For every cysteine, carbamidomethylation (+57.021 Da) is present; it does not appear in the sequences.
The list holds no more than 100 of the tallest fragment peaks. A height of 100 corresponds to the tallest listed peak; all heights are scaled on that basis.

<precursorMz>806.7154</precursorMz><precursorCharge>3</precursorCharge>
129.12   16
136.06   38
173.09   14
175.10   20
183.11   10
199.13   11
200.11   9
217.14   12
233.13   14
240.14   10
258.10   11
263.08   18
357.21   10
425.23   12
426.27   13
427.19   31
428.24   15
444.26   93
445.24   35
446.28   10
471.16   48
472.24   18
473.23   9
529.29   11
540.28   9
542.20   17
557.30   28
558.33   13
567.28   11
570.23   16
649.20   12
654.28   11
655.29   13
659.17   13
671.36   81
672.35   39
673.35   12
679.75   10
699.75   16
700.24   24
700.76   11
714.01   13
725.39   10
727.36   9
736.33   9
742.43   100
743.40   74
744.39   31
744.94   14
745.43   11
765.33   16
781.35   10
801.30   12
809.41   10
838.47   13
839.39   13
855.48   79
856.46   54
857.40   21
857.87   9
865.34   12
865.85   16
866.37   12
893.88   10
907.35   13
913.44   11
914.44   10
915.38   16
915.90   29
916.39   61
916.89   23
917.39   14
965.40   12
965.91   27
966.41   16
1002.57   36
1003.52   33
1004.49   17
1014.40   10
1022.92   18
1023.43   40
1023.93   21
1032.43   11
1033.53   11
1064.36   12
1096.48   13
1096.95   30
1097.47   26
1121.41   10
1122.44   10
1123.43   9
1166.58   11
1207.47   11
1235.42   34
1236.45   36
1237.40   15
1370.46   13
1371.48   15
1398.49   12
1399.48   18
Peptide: EPFDVTNQEGNYFLANLPATR, carrying a sodium ion in place of a proton (+21.982 Da) at an undetermined site (0.90)
Protein match: Cna B-type (Tery_3498, Q10YT6)
Species: Trichodesmium erythraeum
Precursor neutral mass: 2417.124 Da
Matched peaks: 175.10: y1, 444.26: y4, 557.30: y5, 671.36: y6, 742.43: y7, 855.48: y8, 1002.57: y9, 916.39: y16²⁺, 965.40: y17²⁺, 1023.43: y18²⁺, 1096.48: y19²⁺, 258.10: y2-H2O, 426.27: y4-H2O, 427.19: y4-NH3, 540.28: y5-NH3, 725.39: y7-NH3, 838.47: y8-NH3, 471.16: b4-H2O, 913.44: b8-H2O, 1121.41: b10-H2O, 199.13: a2, 570.23: b10²⁺ or b5-H2O, 865.34: y15²⁺ or b15-H2O²⁺, 1122.44: b20²⁺ or b10-NH3, 136.06: immonium Y, 445.24: y4 M+1, 472.24: b4-H2O M+1, 558.33: y5 M+1, 672.35: y6 M+1, 856.46: y8 M+1

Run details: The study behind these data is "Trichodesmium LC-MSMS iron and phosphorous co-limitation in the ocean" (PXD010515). The biological material was derived from Trichodesmium erythraeum IMS101. Digestion enzyme: trypsin. Run on Orbitrap Fusion. Expect fragment mass errors of up to 0.5 m/z.